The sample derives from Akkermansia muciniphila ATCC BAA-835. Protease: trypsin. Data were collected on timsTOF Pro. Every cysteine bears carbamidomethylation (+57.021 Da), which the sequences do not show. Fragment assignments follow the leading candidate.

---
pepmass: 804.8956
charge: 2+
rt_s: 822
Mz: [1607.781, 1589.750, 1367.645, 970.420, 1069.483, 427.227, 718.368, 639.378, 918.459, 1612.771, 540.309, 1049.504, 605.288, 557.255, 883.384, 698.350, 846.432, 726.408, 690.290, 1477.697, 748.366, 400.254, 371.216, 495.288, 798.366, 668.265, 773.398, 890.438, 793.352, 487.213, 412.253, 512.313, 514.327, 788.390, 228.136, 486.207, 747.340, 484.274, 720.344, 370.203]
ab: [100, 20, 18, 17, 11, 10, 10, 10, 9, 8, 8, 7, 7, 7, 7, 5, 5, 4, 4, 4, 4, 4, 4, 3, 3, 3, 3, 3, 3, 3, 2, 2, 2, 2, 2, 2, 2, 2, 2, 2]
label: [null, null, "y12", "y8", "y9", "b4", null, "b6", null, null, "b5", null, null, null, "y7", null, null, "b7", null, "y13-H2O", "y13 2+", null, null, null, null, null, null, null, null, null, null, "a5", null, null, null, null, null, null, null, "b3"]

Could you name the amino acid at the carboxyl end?
K (lysine).

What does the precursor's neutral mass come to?
That works out to 1607.777 Da: (m/z − 1.00728) × 2.

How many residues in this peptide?
It has 14 residues.

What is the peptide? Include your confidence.
LQQGIVSPEEAYM(ox)K, 0.99